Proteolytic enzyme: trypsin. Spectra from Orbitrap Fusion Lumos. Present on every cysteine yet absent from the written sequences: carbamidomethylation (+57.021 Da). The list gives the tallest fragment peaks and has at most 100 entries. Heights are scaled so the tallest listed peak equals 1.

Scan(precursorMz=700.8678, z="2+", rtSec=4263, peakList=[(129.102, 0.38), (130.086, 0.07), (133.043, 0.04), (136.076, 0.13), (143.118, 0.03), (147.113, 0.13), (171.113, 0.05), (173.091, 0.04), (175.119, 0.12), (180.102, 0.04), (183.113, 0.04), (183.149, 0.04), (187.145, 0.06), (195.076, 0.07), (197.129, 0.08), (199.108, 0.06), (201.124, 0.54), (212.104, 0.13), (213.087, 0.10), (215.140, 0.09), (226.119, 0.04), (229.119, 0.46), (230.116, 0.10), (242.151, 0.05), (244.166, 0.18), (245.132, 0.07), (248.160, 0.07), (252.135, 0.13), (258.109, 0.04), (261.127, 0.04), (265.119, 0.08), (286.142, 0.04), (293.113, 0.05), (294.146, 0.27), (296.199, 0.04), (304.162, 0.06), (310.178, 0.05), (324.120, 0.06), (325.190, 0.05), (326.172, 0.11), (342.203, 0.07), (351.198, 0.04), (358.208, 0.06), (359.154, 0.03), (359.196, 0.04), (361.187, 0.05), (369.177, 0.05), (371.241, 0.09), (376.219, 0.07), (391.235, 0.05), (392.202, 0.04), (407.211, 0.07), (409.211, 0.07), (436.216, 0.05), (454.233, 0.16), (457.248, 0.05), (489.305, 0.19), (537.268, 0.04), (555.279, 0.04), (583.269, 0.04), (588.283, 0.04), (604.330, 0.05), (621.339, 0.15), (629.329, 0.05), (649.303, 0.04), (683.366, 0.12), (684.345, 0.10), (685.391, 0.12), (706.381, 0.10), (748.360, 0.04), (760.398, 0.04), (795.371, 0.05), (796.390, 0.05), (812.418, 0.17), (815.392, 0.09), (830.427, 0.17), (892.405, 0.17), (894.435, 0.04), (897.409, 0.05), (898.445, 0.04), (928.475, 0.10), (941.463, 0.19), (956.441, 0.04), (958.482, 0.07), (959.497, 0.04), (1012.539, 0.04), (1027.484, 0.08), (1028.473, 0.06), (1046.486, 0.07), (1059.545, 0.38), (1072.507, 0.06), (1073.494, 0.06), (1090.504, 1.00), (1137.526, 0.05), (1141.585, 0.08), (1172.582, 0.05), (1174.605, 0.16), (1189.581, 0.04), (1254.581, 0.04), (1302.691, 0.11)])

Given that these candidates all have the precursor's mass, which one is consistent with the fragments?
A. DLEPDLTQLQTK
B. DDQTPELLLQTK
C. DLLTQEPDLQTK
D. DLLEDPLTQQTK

C
Match counts for b and y ions: 5 for A, 4 for B, 11 for C and 6 for D.

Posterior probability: 99%
Assignments: y1 (147.113) | y2 (248.160) | y3 (376.219) | y4 (489.305) | y5 (604.330) | y6++ (351.198) | y7 (830.427) | y8 (958.482) | y9 (1059.545) | b2 (229.119) | b3 (342.203) | y1-H2O (129.102) | y1-NH3 (130.086) | y3-H2O (358.208) | y3-NH3 (359.196) | y6-H2O (683.366) | y7-H2O (812.418) | y8-NH3 (941.463) | a2 (201.124) | internal PDL (326.172) | internal TQE (359.154) | internal PDLQ (454.233) | internal PDLQT (555.279)